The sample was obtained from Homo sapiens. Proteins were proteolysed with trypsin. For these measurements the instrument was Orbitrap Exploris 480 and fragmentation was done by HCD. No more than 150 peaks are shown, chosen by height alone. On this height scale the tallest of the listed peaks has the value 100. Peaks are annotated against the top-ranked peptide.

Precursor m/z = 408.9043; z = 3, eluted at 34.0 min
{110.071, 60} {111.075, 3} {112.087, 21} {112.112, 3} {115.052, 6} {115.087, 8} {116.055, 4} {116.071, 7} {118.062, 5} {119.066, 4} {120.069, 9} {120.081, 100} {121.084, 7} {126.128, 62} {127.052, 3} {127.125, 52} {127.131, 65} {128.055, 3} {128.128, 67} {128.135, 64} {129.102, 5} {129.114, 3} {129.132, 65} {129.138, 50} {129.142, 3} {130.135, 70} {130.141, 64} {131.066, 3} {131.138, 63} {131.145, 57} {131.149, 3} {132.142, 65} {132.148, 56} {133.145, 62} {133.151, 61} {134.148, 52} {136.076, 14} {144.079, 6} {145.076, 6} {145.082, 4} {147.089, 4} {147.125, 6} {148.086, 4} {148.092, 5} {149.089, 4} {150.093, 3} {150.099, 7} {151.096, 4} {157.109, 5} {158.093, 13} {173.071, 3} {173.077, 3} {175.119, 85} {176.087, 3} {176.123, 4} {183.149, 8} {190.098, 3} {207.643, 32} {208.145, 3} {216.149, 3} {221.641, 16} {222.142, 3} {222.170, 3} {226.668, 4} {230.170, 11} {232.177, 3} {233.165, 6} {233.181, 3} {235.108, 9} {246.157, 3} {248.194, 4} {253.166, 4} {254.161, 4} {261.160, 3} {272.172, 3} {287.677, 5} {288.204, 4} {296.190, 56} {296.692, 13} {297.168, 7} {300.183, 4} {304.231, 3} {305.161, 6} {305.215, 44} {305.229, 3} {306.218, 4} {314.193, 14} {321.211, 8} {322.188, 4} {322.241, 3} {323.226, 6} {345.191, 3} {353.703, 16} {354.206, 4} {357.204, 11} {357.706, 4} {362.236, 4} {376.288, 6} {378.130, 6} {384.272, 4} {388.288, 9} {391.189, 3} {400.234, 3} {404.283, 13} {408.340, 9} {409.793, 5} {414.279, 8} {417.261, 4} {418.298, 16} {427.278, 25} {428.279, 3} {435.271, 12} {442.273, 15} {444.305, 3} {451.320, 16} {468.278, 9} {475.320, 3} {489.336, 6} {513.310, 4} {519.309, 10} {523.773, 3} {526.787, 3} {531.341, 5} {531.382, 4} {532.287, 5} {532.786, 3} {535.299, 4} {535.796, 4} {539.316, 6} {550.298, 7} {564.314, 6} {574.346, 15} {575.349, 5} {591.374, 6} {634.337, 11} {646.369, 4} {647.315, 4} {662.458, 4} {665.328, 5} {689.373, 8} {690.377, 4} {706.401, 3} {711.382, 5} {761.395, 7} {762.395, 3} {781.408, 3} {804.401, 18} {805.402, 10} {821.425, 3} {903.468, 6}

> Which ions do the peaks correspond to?
  175.119 y1
  444.305 y3
  591.374 y4
  296.190 y4(2+)
  706.401 y5
  353.703 y5(2+)
  821.425 y6
  404.283 b1
  519.309 b2
  634.337 b3
  781.408 b4
  157.109 y1-18
  158.093 y1-17
  314.193 y2-17
  427.278 y3-17
  574.346 y4-17
  287.677 y4-17(2+)
  689.373 y5-17
  345.191 y5-17(2+)
  804.401 y6-17
  376.288 a1
  233.165 FL-28 internal
  261.160 FL internal
  378.130 DDF internal
  417.261 FLR internal
  532.287 DFLR internal
  112.087 imm R-17
  120.081 imm F
  129.114 imm R
  305.215 tag ion
  126.128 tag reporter
  127.125 tag reporter
  127.131 tag reporter
  128.128 tag reporter
  128.135 tag reporter
  129.132 tag reporter
  129.138 tag reporter
  129.142 tag reporter
  130.135 tag reporter
  130.141 tag reporter
  131.138 tag reporter
  131.145 tag reporter
  131.149 tag reporter
  132.142 tag reporter
  132.148 tag reporter
  133.145 tag reporter
  133.151 tag reporter
  134.148 tag reporter
  121.084 imm F+i
  176.123 y1+i
  296.692 y4(2+)+i
  306.218 tag ion+i
  354.206 y5(2+)+i
  428.279 y3-17+i
  575.349 y4-17+i
  690.377 y5-17+i
  805.402 y6-17+i

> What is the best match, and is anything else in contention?
(tmtpro)-VDDFLRR
P(correct): 0.99

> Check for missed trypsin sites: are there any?
1 missed: after R6.